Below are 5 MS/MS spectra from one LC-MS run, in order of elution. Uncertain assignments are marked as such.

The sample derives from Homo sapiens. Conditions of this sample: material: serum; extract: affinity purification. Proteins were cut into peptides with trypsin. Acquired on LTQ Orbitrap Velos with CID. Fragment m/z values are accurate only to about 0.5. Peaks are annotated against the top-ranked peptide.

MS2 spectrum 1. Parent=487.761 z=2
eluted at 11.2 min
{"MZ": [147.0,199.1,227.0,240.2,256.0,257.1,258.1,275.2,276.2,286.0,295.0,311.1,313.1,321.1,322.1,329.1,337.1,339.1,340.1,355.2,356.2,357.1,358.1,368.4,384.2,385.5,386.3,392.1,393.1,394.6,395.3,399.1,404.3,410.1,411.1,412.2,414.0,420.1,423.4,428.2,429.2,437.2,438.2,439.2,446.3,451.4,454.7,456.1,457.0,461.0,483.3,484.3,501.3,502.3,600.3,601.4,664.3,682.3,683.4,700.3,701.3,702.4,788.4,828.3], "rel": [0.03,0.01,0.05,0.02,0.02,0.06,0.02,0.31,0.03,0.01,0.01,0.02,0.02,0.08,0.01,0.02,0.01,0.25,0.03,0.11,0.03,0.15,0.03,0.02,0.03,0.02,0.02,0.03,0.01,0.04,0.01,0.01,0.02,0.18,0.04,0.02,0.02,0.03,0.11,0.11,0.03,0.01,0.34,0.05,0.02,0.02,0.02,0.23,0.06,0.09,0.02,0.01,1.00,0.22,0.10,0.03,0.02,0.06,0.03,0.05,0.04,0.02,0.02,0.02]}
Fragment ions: 501.3 = y4, 275.2 = y2, 456.1 = b5-H2O, 502.3 = y4 iso1, 357.1 = b4-H2O, 423.4 = y8++, 600.3 = y5, 682.3 = b7-H2O, 457.0 = b5-H2O iso1, 700.3 = b7, 358.1 = b4-H2O iso1, 601.4 = y5 iso1, 147.0 = y1, 483.3 = y4-H2O, 828.3 = b8, 256.0 = b3-H2O, 404.3 = y3
Top candidate: EGSTVPEKK 0.99
Matched intensity: 54% | Organism: Homo sapiens

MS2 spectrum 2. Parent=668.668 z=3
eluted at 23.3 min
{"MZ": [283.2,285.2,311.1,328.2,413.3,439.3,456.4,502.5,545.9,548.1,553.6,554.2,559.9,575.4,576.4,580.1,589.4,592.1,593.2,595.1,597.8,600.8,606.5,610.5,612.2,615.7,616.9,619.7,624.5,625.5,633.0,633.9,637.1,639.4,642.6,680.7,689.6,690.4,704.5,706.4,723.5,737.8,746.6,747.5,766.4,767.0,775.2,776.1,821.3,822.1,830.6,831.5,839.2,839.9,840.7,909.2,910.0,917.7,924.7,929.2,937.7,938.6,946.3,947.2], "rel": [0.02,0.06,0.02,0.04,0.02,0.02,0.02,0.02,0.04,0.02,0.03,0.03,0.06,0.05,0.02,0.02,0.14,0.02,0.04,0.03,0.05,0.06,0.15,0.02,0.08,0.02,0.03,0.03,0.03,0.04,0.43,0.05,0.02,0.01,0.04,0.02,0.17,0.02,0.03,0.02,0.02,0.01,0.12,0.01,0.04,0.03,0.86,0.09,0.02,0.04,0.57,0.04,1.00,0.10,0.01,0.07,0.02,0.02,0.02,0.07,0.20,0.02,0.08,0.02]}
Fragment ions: 839.2 = y16++, 775.2 = y15++, 633.0 = y12++, 689.6 = y13++, 589.4 = y11++, 746.6 = y14++, 612.2 = y17+++, 285.2 = y2-H2O, 575.4 = y5, 545.9 = y10++, 328.2 = b3, 704.5 = y6, 311.1 = b3-NH3, 413.3 = y3-H2O, 576.4 = y5 iso1, 439.3 = b4-NH3
Top candidate: LGR(+0.98)QGNLSSSGNQEGSQKR 0.80; else LGRQ(+0.98)GNLSSSGNQEGSQKR 0.10
Organism: Homo sapiens

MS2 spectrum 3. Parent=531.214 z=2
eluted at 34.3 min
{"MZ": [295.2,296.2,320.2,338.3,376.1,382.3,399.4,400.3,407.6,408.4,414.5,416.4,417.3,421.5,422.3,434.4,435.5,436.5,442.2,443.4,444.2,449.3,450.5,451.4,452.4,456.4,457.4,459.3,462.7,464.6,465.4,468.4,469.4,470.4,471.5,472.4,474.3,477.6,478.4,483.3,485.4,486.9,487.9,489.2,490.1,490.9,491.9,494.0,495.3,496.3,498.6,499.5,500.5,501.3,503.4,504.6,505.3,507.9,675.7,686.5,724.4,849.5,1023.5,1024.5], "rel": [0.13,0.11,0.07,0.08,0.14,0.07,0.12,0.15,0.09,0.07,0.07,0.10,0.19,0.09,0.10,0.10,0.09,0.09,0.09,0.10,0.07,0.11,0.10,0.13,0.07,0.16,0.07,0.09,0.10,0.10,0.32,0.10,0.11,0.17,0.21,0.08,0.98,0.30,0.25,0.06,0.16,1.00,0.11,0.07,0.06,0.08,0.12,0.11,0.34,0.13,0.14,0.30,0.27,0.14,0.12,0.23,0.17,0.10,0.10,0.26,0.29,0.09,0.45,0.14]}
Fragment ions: 724.4 = b7, 338.3 = y2, 320.2 = y2-H2O
Top candidate: SSSDTMDYR 0.60

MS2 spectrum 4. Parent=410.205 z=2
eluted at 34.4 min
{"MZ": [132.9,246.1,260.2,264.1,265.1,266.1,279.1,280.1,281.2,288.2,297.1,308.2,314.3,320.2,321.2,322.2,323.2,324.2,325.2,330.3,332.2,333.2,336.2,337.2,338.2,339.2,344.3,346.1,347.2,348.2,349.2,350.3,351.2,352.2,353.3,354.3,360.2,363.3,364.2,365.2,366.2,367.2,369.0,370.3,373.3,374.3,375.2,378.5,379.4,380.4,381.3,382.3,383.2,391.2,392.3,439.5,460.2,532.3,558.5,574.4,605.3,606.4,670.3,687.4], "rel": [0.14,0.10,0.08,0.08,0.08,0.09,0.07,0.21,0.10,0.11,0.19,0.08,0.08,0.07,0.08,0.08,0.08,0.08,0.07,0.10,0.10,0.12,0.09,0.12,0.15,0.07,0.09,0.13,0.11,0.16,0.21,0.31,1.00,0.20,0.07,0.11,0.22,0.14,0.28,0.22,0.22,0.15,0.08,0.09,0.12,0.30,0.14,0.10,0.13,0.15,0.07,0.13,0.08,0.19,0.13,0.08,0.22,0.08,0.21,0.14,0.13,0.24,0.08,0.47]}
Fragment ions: 687.4 = b6, 360.2 = y3, 460.2 = b4, 132.9 = y1, 246.1 = y2, 332.2 = b3, 670.3 = b6-NH3, 314.3 = b3-H2O
Top candidate: VTMQNLN 0.40

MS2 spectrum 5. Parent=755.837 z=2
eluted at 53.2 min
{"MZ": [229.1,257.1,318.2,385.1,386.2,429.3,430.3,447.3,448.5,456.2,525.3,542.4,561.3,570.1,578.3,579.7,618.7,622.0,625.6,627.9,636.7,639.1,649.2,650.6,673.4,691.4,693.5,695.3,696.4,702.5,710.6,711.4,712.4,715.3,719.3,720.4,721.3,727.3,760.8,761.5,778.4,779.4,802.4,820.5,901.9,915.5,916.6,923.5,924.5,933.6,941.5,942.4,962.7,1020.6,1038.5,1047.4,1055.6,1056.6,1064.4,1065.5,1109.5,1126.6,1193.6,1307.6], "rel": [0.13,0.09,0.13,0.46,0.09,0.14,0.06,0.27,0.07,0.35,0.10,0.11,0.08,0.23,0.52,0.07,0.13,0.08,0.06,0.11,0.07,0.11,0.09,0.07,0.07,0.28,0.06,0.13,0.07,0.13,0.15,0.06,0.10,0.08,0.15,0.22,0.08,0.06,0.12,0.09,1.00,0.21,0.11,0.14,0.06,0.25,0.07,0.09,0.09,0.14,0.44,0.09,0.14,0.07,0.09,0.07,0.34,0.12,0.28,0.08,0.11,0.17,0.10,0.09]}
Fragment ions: 778.4 = y7, 578.3 = y5, 385.1 = b3, 941.5 = y8, 456.2 = b4, 1055.6 = y9, 1064.4 = b9, 691.4 = y6, 447.3 = y4, 915.5 = b8-H2O, 570.1 = b5, 779.4 = y7 iso1, 1126.6 = y10, 820.5 = b7, 429.3 = y4-H2O, 933.6 = b8, 229.1 = a2, 318.2 = y3, 1056.6 = y9 iso1, 542.4 = a5, 627.9 = y11++, 802.4 = b7-H2O, 1109.5 = y10-NH3, 1193.6 = b10, 257.1 = b2, 924.5 = y8-NH3, 923.5 = y8-H2O, 942.4 = y8 iso1, 1307.6 = b11, 386.2 = b3 iso1, 1038.5 = y9-NH3, 1065.5 = b9 iso1, 561.3 = y5-NH3, 715.3 = b6-H2O, 673.4 = y6-H2O, 1047.4 = b9-NH3, 448.5 = y4 iso1
Top candidate: C(+39.99)IQANYSLMENGK 0.75